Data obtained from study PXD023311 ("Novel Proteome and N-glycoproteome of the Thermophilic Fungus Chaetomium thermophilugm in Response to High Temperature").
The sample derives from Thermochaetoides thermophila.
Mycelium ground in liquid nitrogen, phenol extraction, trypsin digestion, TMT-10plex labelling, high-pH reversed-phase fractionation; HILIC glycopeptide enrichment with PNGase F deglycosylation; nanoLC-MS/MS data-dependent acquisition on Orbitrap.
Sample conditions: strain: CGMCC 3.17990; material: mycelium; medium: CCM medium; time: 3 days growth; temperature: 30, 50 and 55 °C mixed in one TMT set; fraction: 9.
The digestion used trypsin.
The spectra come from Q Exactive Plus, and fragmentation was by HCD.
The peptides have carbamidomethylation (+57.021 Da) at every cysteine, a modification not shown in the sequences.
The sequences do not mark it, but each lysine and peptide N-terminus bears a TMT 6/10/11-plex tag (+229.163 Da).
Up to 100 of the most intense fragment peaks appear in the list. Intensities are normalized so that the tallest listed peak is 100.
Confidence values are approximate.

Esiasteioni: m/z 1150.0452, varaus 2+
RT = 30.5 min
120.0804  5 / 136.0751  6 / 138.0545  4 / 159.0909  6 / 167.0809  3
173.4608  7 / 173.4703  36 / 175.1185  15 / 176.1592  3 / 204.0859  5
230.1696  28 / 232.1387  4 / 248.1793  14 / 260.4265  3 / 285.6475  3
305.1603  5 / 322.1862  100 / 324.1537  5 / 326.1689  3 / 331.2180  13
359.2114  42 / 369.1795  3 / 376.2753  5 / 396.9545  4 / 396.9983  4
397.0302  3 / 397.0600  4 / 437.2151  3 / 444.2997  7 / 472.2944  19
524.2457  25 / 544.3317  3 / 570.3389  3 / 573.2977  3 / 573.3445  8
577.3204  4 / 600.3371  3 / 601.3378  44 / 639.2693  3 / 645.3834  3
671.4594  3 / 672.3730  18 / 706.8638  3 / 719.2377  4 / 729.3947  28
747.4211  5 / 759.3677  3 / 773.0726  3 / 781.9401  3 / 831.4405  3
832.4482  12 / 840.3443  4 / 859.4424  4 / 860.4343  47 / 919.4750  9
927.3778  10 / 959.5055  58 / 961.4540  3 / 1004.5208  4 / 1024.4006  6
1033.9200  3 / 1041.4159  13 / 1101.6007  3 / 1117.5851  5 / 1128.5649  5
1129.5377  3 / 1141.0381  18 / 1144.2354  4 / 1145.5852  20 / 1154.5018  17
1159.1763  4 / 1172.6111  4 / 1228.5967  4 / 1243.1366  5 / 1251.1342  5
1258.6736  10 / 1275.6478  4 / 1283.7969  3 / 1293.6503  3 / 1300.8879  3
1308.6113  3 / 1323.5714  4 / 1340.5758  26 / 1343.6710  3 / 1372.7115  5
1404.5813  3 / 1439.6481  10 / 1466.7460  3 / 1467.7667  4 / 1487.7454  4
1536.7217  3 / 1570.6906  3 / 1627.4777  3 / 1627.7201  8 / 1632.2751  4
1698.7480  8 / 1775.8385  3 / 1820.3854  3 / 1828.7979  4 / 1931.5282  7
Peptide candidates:
1. EIEAGMVWINSSNDSDFR (confidence 99%)
Mods: only the fixed ones
Molecular formula: C96[13C]4H152N25[15N]O34S
Intensity explained: 68%
Precursor neutral mass: 2298.076 Da
Order taken from the database: S12-N13
Annotation: 120.0804 [F immonium], 159.0909 [W immonium], 175.1185 [y1], 230.1696 [whole tag], 305.1603 [y2-NH3], 322.1862 [y2], 331.2180 [a1], 359.2114 [b1], 437.2151 [y3], 444.2997 [a2], 472.2944 [b2], 524.2457 [y4], 573.3445 [a3], 601.3378 [b3], 639.2693 [y5], 672.3730 [b4], 729.3947 [b5], 840.3443 [y7], 860.4343 [b6], 927.3778 [y8], 959.5055 [b7], 1024.4006 [y9-NH3], 1041.4159 [y9], 1117.5851 [a8], 1141.0381 [precursor-H2O²⁺], 1145.5852 [b8], 1154.5018 [y10], 1258.6736 [b9], 1340.5758 [y11], 1372.7115 [b10], 1439.6481 [y12], 1570.6906 [y13], 1627.7201 [y14], 1698.7480 [y15], 1775.8385 [b14]